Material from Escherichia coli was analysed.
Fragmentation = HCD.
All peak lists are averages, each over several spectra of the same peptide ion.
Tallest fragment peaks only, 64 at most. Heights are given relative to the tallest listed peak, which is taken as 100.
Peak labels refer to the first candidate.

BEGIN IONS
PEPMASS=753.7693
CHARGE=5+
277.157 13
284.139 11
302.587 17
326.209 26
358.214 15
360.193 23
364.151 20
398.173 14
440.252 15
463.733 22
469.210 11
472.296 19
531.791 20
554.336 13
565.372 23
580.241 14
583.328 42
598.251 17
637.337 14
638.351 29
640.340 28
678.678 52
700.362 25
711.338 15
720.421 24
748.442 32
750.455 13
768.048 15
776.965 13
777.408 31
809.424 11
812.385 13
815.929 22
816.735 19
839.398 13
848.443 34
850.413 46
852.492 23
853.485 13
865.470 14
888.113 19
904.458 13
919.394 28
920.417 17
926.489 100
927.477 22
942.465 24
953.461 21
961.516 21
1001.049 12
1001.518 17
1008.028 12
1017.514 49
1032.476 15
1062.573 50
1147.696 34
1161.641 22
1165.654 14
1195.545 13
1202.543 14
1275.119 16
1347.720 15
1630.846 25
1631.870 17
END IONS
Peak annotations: 640.340 y(5), 777.408 y(6), 848.443 y(7), 961.516 y(8), 1062.573 y(9), 531.791 y(9)++, 1161.641 y(10), 1347.720 y(11), 1630.846 y(13), 815.929 y(13)++, 865.470 y(14)++, 816.735 y(20)+++, 1275.119 y(21)++, 850.413 y(21)+++, 888.113 y(22)+++, 942.465 y(23)+++, 398.173 b(3), 469.210 b(4), 598.251 b(5), 711.338 b(6), 812.385 b(7), 580.241 b(5)-H2O, 364.151 internal YAE, 1631.870 y(13) isotope
Best hit: SFYAELTQYITFGDDHFVPWWVTLAHHNLEK
P(correct): 99%
Share of listed intensity explained: 37%
Order not fixed by the main ion series: S1-Y3, F12-F17, P19-W20, H27-K31